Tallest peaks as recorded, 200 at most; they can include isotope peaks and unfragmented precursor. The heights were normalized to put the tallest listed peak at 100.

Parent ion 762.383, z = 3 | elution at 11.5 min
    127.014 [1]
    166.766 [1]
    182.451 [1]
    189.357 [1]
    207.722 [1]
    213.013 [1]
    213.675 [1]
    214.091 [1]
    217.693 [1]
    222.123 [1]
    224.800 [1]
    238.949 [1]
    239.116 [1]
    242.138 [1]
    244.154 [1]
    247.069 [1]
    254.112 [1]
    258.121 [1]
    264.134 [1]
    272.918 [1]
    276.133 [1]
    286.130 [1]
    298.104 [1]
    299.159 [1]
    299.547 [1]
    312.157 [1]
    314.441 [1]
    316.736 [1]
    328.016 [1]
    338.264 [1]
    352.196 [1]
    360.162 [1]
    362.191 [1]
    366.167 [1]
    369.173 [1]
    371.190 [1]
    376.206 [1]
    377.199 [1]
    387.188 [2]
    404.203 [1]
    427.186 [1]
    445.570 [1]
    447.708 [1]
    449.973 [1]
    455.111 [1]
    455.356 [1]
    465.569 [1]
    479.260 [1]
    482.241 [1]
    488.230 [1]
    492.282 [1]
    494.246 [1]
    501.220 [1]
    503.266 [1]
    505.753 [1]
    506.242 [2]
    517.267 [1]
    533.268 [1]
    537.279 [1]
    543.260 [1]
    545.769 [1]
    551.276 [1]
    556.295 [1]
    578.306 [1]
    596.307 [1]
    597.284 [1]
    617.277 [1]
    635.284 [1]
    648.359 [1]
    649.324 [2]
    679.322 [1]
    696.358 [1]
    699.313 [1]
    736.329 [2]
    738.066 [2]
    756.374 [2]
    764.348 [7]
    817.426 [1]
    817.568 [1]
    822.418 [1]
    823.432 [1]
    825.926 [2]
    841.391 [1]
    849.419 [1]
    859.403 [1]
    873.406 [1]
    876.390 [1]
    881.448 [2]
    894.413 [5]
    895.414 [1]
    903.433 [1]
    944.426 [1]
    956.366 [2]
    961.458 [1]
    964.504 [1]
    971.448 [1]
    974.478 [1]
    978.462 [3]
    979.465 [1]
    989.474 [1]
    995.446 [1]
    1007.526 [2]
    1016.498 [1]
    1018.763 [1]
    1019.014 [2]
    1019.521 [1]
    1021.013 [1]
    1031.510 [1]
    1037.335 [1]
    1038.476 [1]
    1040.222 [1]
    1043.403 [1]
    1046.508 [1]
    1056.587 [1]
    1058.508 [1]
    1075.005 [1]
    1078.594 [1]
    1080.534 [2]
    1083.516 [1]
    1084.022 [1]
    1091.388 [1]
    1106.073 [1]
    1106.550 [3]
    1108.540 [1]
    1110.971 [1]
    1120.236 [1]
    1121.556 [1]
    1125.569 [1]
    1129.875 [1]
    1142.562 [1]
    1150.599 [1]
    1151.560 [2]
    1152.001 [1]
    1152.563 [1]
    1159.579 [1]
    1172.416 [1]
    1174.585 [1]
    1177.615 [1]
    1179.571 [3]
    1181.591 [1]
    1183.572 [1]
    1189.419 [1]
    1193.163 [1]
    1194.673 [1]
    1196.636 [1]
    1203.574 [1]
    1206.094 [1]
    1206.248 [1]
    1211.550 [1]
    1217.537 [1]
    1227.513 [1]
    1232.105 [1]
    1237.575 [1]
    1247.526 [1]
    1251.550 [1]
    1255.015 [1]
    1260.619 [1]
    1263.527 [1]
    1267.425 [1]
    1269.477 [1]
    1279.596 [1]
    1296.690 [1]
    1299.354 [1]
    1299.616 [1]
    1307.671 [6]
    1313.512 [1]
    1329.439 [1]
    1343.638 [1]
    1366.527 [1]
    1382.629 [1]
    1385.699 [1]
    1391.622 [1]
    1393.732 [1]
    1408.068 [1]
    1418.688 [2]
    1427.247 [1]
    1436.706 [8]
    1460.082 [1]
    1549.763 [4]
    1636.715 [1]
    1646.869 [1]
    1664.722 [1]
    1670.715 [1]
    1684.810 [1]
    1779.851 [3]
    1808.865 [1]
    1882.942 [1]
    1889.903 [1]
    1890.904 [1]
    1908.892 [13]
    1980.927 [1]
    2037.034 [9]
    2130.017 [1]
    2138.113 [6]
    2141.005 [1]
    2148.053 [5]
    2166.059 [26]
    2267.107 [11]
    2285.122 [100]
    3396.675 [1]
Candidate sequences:
#1 FSREKMDLTAKELTEEKET: 0.99
Modified residues: none
Theoretical neutral mass: 2284.1257 Da
Share of listed intensity explained: 67%
Cleavages seen: 11 of 18
Source protein: Malate dehydrogenase, cytoplasmic (Mdh1, P14152)
Residues: 308-326
Species: Mus musculus
Neutral mass: 2284.127 Da
Residues whose order the peaks leave open: F1-D7, L8-T9
Ion assignments: y6-NH3 2+ = 360.16, int EEK-H2O = 369.17, y3 = 377.20, int EEK = 387.19, b7 2+ = 447.71, y4-H2O = 488.23, y4 = 506.24, b9-H2O 2+ = 545.77, y5-H2O = 617.28, y5 = 635.28, y12 2+ = 696.36, y6 = 736.33, p-H2O 3+ = 756.37, b14-NH3 2+ = 817.43, b14 2+ = 825.93, y7 = 849.42, b7-H2O = 876.39, b15-H2O 2+ = 881.45, b7 = 894.41, b7 isotope = 895.41, y8 = 978.46, y8 isotope = 979.47, b8-H2O = 989.47, b17 2+ = 1019.01, b17 2+ isotope = 1019.52, b18-NH3 2+ = 1075.01, b18 2+ = 1083.52, b18 2+ isotope = 1084.02, y9 = 1106.55, b9 = 1108.54, y10-H2O = 1159.58, b10 = 1179.57, y11-H2O = 1260.62, b11 = 1307.67, b12-H2O = 1418.69, b12 = 1436.71, b15 = 1779.85, b16 = 1908.89, b17 = 2037.03, b18-H2O = 2148.05, b18 = 2166.06, p = 2285.12

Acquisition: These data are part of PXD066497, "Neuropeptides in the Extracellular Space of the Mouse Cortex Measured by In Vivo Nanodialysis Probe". Source organism: Mus musculus. Digestion: none; peptides measured without protease treatment. Mass spectrometer used: timsTOF Pro.